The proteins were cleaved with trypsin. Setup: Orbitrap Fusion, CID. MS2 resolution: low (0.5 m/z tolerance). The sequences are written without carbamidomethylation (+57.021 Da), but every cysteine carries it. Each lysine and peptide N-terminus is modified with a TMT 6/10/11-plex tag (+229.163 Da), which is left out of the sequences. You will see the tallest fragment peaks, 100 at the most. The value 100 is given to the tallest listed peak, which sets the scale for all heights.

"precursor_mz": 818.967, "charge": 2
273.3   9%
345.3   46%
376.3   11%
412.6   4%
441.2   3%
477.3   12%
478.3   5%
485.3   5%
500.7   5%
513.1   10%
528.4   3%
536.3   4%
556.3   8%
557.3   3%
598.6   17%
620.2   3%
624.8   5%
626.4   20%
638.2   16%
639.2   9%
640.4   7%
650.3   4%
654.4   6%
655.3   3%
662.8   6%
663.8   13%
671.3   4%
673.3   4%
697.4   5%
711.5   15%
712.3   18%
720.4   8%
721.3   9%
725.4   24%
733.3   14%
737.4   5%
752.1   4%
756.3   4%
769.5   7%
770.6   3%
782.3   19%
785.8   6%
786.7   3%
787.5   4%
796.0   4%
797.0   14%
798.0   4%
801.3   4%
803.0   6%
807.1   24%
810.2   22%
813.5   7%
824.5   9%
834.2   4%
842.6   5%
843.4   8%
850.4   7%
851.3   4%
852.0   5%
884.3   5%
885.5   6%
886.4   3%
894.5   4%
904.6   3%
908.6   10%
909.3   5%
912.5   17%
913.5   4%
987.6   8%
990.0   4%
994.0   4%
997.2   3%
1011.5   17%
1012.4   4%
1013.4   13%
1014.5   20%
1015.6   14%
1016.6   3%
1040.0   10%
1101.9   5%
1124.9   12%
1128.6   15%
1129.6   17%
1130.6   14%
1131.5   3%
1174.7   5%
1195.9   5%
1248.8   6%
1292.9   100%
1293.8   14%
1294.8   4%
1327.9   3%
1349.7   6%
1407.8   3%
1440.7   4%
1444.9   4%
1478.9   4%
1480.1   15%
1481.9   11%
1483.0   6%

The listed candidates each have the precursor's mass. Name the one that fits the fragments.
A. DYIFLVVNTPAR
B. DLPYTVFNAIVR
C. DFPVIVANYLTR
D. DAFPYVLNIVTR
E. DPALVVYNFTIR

E

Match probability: 0.99
Identified fragments:
  345.3 b_1
  485.3 a_3
  536.3 y_4
  598.6 y_10^2
  626.4 b_4
  650.3 y_5
  697.4 a_5
  725.4 b_5
  810.2 parent-H2O^2
  813.5 y_6
  824.5 b_6
  894.5 y_7-H2O
  912.5 y_7
  913.5 y_7 M+1
  987.6 b_7
  1011.5 y_8
  1012.4 y_8 M+1
  1248.8 b_9
  1292.9 y_11
  1293.8 y_11 M+1
  1349.7 b_10
  1444.9 b_11-H2O